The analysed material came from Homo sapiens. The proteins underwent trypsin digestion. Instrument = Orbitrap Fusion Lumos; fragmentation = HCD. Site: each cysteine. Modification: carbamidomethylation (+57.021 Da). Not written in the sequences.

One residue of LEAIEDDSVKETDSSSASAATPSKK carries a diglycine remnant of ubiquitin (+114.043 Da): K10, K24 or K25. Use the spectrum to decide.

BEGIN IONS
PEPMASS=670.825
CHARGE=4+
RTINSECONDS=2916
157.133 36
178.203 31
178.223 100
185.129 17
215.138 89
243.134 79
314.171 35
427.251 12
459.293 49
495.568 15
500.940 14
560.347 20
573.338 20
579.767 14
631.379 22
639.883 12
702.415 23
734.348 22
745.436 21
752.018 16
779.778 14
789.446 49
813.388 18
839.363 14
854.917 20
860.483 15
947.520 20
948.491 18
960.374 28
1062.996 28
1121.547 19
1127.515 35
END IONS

The modification is on K10: LEAIEDDSVK(gg)ETDSSSASAATPSKK. Localization to K10 is in line with y(4) at 459.293, y(7) at 702.415 and y(8) at 789.446; localization to K24 is not. K10, not K25, is consistent with y(4) at 459.293, y(7) at 702.415 and y(8) at 789.446.

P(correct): 0.99
Ions assigned: 215.14 -> a(2), 243.13 -> b(2), 459.29 -> y(4), 789.45 -> y(8), 157.13 -> internal-AI-CO, 1127.52 -> y(21) 2+, 314.17 -> b(3), 1063.00 -> y(20) 2+, 702.42 -> y(7), 631.38 -> y(6), 947.52 -> y(10), 854.92 -> y(16) 2+, 560.35 -> y(5), 813.39 -> y(23) 3+, 185.13 -> internal-AI, 752.02 -> y(21) 3+, 860.48 -> y(9), 427.25 -> b(4)